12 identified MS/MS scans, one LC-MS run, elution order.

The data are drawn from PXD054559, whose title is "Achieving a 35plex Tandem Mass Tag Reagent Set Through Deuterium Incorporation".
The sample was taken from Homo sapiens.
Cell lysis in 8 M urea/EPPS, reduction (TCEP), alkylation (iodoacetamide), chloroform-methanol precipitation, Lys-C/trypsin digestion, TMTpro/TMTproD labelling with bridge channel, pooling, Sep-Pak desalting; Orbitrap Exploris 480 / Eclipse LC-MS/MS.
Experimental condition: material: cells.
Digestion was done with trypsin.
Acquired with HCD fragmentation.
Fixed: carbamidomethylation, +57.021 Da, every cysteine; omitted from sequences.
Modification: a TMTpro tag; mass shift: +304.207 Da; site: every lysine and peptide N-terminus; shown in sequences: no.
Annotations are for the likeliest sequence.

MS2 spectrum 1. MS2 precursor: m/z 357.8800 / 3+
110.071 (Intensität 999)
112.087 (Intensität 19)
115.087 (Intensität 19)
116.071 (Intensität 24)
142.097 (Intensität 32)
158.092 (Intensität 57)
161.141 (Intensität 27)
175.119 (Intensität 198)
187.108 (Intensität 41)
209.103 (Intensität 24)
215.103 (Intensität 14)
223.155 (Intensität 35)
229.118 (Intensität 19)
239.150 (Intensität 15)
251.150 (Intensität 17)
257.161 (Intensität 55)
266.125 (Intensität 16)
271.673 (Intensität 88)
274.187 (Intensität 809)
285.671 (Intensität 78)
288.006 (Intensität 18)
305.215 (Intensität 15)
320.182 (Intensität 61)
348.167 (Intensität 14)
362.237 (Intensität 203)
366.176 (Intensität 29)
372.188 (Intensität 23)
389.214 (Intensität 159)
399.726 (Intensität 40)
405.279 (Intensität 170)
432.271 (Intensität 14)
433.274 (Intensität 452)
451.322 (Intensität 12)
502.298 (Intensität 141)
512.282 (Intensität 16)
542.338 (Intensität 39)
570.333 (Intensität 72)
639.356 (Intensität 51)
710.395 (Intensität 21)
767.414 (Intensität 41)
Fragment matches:
imm(H)	110.071
imm(R-NH3)	112.087
y1-NH3+	158.092
y1+	175.119
internal DV-CO	187.108
internal AH	209.103
internal DV	215.103
internal HI-CO	223.155
internal ID	229.118
internal HI	251.150
y2-NH3+	257.161
y2+	274.187
b3++	285.671
intact tag	305.215
y5++	320.182
b1+	362.237
internal HID	366.176
y3-NH3+	372.188
y3+	389.214
b5++	399.726
a2+	405.279
b2+	433.274
y4+	502.298
a3+	542.338
b3+	570.333
y5+	639.356
y6+	710.395
Interpretation: GAHIDVR
Certainty: confident, 99%
Modified residues: only the fixed ones
Observed mass: 1070.618 Da

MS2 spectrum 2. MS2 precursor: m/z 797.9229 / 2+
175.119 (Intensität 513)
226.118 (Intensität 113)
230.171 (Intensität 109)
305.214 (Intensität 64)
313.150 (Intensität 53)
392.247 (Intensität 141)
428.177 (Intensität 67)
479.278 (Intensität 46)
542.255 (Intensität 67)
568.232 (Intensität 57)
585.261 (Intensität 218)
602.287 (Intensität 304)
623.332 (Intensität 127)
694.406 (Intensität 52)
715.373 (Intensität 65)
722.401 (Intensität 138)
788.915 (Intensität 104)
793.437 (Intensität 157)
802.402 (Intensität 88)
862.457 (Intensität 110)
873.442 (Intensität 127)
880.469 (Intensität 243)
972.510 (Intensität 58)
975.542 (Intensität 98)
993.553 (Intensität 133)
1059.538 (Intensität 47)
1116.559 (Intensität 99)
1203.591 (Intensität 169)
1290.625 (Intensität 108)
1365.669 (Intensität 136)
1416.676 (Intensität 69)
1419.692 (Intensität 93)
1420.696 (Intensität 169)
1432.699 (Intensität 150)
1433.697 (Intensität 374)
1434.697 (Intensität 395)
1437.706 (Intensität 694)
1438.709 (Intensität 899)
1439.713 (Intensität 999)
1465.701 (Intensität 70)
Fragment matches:
y1+	175.119
internal PQ	226.118
intact tag	305.214
internal PQS	313.150
b1+	392.247
internal PQSD	428.177
b2+	479.278
y5-NH3+	585.261
y5+	602.287
b4+	623.332
a5+	694.406
y6+	715.373
b5+	722.401
precursor-H2O++	788.915
b6+	793.437
y7+	802.402
b7-H2O+	862.457
y8+	873.442
b7+	880.469
y9+	972.510
b8-H2O+	975.542
b8+	993.553
y10+	1059.538
y11+	1116.559
y12+	1203.591
Interpretation: SSGSVASLPQSDR
Certainty: confident, 99%
Modified residues: only the fixed ones
Observed mass: 1593.831 Da

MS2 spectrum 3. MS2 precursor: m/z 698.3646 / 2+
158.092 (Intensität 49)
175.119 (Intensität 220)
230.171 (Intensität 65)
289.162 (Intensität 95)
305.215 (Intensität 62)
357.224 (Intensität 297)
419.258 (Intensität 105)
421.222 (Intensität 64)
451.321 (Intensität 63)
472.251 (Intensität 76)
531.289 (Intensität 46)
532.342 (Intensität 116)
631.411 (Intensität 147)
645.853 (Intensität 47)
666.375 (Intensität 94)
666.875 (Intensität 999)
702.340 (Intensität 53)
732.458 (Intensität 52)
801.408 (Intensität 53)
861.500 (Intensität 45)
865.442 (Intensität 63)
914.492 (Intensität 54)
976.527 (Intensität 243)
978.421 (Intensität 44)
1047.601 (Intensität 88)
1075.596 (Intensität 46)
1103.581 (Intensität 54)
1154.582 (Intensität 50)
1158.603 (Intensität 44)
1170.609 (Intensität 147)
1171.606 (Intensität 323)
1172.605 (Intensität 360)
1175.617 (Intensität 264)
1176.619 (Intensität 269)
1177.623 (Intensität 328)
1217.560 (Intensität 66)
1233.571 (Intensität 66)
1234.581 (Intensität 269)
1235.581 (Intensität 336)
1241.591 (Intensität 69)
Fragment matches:
y1-NH3+	158.092
y1+	175.119
y2+	289.162
intact tag	305.215
y4+	531.289
b5+	865.442
Interpretation: ICASEIENR
Certainty: probable, 90%
Modified residues: only the fixed ones
Observed mass: 1394.715 Da

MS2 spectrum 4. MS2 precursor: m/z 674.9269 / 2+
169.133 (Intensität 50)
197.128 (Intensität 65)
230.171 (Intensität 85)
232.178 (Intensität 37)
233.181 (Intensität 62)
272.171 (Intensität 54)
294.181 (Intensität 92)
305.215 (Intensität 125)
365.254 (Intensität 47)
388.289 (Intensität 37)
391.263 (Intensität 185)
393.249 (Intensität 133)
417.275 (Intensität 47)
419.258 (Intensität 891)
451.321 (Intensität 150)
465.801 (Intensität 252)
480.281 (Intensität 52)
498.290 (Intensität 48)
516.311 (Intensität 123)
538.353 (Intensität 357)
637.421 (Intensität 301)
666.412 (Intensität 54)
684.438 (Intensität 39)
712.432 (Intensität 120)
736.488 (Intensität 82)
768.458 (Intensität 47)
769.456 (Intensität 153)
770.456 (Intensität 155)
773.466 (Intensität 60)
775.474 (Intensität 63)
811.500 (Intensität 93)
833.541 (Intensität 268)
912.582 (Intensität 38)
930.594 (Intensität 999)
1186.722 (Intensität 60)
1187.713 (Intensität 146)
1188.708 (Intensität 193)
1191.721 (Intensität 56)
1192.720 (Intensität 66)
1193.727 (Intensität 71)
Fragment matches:
internal PV-CO	169.133
internal PV	197.128
internal PPV	294.181
intact tag	305.215
a1+	391.263
internal PPVV	393.249
y5++	417.275
b1+	419.258
y1+	451.321
y6++	465.801
internal PPVVS	480.281
b2+	516.311
y2+	538.353
y3+	637.421
precursor-NH3++	666.412
a4+	684.438
b4+	712.432
y4+	736.488
b5+	811.500
y5+	833.541
y6-H2O+	912.582
y6+	930.594
Interpretation: NPPVVSK
Certainty: confident, 99%
Modified residues: only the fixed ones
Observed mass: 1347.839 Da

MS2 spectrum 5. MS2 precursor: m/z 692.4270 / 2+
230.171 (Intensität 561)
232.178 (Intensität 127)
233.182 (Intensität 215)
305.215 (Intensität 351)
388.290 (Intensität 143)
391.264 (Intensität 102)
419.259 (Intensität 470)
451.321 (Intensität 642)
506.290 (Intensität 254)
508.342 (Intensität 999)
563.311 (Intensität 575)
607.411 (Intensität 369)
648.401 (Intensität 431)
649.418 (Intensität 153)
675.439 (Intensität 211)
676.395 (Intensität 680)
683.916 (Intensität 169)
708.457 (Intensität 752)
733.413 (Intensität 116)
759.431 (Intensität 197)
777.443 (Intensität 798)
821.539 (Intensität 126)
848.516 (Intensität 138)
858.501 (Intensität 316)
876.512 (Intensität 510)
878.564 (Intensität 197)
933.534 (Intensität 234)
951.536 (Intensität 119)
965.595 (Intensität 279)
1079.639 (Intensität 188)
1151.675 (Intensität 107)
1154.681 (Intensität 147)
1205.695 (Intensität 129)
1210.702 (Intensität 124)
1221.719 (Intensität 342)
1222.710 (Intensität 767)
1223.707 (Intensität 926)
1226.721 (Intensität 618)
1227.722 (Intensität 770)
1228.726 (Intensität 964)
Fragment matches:
intact tag	305.215
a1+	391.264
b1+	419.259
y1+	451.321
b2+	506.290
y2+	508.342
b3+	563.311
y3+	607.411
a4+	648.401
b4+	676.395
precursor-NH3++	683.916
y4+	708.457
b5-H2O+	759.431
b5+	777.443
y5+	821.539
a6+	848.516
b6-H2O+	858.501
b6+	876.512
y6+	878.564
b7+	933.534
y7+	965.595
Interpretation: NSGITVGK
Certainty: confident, 99%
Modified residues: only the fixed ones
Observed mass: 1382.839 Da

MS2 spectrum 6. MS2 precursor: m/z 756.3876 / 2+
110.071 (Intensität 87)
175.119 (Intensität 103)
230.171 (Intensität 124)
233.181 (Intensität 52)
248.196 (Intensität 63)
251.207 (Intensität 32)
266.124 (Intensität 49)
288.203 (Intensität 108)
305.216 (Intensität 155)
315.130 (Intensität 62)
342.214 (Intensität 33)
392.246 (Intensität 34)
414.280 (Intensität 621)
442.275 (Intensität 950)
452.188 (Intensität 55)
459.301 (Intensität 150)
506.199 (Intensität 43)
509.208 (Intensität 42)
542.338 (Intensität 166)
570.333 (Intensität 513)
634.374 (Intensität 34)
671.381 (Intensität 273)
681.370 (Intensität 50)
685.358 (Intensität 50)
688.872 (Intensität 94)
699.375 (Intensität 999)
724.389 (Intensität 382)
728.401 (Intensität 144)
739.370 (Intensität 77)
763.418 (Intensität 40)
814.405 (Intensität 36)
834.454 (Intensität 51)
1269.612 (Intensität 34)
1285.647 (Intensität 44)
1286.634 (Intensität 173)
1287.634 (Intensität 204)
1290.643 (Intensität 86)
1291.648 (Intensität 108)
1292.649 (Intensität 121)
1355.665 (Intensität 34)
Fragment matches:
y1+	175.119
y2+	288.203
intact tag	305.216
b1+	392.246
b3+	634.374
y6-CH4SO+	685.358
precursor-CH4SO++	724.389
b4+	763.418
y7-CH4SO+	814.405
b5+	834.454
Interpretation: SIEEAM[Oxidation]NEIR
Certainty: probable, 90%
Modified residues: oxidation on M6
Observed mass: 1510.761 Da

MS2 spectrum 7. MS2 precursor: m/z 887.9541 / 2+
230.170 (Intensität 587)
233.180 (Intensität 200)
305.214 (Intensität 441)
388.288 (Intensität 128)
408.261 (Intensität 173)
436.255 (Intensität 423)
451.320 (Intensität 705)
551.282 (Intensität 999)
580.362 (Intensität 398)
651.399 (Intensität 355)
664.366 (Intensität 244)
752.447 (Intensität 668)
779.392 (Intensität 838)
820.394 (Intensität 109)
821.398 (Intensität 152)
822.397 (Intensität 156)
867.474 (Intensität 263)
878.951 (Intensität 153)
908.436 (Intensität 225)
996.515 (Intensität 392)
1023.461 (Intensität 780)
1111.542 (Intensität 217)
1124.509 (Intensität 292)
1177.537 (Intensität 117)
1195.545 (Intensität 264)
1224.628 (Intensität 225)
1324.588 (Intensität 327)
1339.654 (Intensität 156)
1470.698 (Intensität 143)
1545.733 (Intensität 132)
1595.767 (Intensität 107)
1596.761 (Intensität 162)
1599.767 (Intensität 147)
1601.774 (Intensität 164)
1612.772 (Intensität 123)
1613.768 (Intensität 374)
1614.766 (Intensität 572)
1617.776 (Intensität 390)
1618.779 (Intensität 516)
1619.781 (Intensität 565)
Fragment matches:
intact tag	305.214
a1+	408.261
b1+	436.255
y1+	451.320
b2+	551.282
y2+	580.362
y3+	651.399
b3+	664.366
y4+	752.447
b4+	779.392
y5+	867.474
precursor-H2O++	878.951
b5+	908.436
y6+	996.515
b6+	1023.461
y7+	1111.542
b7+	1124.509
b8-H2O+	1177.537
b8+	1195.545
y8+	1224.628
b9+	1324.588
y9+	1339.654
Interpretation: MDLDEDTAEK
Certainty: confident, 99%
Modified residues: only the fixed ones
Observed mass: 1773.894 Da

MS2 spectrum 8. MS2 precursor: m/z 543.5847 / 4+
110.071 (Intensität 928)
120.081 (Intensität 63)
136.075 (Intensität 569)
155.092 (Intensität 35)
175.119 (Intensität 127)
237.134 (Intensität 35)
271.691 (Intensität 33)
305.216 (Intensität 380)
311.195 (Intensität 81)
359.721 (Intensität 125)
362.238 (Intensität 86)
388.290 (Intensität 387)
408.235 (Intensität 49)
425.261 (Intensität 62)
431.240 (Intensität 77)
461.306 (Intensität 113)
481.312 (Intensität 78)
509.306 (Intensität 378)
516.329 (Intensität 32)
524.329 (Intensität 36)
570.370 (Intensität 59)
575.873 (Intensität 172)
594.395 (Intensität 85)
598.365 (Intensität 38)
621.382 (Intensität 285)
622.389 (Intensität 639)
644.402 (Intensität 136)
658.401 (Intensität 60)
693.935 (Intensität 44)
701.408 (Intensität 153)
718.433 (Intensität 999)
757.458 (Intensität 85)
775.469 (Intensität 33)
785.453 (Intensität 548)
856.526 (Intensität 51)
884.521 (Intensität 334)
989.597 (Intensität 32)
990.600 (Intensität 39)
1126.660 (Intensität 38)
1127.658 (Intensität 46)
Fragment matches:
imm(H)	110.071
imm(F)	120.081
imm(Y)	136.075
y1+	175.119
internal VH	237.134
intact tag	305.216
y5++	311.195
y6++	359.721
b1+	362.238
y3-NH3+	408.235
y3+	425.261
internal PPVH	431.240
a2+	481.312
b2+	509.306
y4+	524.329
internal HK	570.370
y7++	575.873
a3+	594.395
y5+	621.382
b3+	622.389
y8++	644.402
y9++	693.935
y6-NH3+	701.408
y6+	718.433
a4+	757.458
y10++	775.469
b4+	785.453
a5+	856.526
b5+	884.521
b12-NH3++	990.600
Interpretation: GFIYVHKPPVHIR
Certainty: confident, 99%
Modified residues: only the fixed ones
Observed mass: 2170.310 Da

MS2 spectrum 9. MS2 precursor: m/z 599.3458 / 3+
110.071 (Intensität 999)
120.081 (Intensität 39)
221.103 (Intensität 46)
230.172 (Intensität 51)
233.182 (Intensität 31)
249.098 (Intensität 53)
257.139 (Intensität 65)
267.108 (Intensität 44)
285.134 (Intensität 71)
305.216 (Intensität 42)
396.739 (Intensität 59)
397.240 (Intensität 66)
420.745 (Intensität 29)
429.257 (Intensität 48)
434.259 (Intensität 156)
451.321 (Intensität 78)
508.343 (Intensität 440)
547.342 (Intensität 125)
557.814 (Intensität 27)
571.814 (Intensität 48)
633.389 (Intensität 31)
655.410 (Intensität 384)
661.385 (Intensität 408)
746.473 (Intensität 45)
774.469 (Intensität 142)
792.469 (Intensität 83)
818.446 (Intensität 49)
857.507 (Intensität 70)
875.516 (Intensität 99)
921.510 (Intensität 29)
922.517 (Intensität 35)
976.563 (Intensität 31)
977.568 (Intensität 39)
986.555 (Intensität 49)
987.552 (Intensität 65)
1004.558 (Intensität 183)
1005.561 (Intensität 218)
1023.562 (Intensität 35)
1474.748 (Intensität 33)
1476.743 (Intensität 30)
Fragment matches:
imm(H)	110.071
imm(F)	120.081
internal EH-H2O	249.098
internal HF-CO	257.139
internal EH	267.108
internal HF	285.134
intact tag	305.216
y4++	396.739
b1+	434.259
y1+	451.321
y2+	508.343
b2+	547.342
a3+	633.389
y3+	655.410
b3+	661.385
a4+	746.473
b4+	774.469
y4+	792.469
b5-H2O+	857.507
b5+	875.516
y5+	921.510
a6+	976.563
b6-H2O+	986.555
b6+	1004.558
b6+ M+1	1005.561
Interpretation: ELNLTEHFGK
Certainty: confident, 99%
Modified residues: only the fixed ones
Observed mass: 1795.016 Da

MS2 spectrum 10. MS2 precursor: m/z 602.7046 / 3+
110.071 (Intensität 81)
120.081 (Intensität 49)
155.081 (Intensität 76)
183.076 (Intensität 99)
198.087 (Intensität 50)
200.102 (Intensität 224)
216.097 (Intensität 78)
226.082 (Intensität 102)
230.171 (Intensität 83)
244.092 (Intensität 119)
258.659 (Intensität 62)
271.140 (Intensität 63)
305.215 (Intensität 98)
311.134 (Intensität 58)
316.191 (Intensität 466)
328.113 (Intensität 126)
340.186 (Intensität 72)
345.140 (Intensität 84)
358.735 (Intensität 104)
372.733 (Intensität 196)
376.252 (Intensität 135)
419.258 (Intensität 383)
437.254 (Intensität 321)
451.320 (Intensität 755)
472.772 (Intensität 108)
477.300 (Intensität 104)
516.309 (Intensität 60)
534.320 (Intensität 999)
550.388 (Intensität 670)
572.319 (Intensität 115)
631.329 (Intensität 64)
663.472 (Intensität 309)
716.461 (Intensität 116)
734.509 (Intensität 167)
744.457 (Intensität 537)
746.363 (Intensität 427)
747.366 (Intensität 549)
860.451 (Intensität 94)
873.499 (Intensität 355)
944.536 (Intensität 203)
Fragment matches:
internal GP	155.081
internal AQ	200.102
internal AQA	271.140
intact tag	305.215
internal PLE	340.186
b1+	376.252
y1+	451.320
b2+	477.300
b3-H2O+	516.309
b3+	534.320
y2+	550.388
y3+	663.472
a5+	716.461
y4+	734.509
b5+	744.457
b6+	873.499
b7+	944.536
Interpretation: ATGPLEAQALVK
Certainty: confident, 99%
Modified residues: only the fixed ones
Observed mass: 1805.092 Da

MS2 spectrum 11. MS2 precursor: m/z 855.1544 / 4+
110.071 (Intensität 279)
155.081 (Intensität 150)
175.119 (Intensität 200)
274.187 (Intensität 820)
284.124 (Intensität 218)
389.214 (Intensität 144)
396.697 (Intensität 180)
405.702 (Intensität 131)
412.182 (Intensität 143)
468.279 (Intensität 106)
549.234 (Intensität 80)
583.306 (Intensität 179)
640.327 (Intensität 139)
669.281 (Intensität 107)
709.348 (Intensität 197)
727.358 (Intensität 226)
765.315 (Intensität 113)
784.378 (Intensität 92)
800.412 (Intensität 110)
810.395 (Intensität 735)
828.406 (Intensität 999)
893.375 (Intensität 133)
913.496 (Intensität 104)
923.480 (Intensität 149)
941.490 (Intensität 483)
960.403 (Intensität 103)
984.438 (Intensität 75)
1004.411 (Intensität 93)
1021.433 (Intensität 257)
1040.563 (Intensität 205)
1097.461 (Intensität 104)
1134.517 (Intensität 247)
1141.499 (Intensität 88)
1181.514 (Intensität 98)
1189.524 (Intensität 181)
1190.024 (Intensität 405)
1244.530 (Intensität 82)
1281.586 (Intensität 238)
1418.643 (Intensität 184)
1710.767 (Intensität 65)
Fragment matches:
imm(H)	110.071
internal PG	155.081
y1+	175.119
y2+	274.187
internal PGE	284.124
y3+	389.214
internal PGEQ	412.182
b1+	468.279
b2+	583.306
b3+	640.327
b4-H2O+	709.348
b4+	727.358
y6+	765.315
a5+	800.412
b5-H2O+	810.395
b5+	828.406
y7+	893.375
a6+	913.496
b6-H2O+	923.480
b6+	941.490
y8-NH3+	1004.411
y8+	1021.433
b7+	1040.563
y9+	1134.517
y20++	1189.524
y20++ M+1	1190.024
y10+	1281.586
y11+	1418.643
Interpretation: YDGSTIVPGEQGAEYQHFIQQCTDDVR
Certainty: confident, 99%
Modified residues: only the fixed ones
Observed mass: 3416.588 Da

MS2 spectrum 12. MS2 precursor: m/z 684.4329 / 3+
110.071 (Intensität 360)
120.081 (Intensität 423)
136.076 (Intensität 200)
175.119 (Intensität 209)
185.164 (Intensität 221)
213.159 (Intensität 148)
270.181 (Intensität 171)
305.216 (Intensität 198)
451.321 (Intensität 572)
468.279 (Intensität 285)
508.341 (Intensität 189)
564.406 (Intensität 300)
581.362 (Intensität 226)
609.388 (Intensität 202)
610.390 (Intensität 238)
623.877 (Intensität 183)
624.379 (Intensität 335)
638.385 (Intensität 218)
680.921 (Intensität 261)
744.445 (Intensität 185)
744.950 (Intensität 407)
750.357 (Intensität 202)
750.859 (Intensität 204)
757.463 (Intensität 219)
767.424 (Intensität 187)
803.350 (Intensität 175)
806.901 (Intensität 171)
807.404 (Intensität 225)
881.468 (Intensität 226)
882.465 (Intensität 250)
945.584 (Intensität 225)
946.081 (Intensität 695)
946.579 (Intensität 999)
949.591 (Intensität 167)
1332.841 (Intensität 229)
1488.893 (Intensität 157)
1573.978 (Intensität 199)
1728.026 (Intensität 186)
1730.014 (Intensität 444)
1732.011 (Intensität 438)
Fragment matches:
imm(F)	120.081
intact tag	305.216
y1+	451.321
y2+	564.406
b8++	623.877
b10++	744.445
Interpretation: IERPVTVFLQLK
Certainty: probable, 90%
Modified residues: only the fixed ones
Observed mass: 2050.277 Da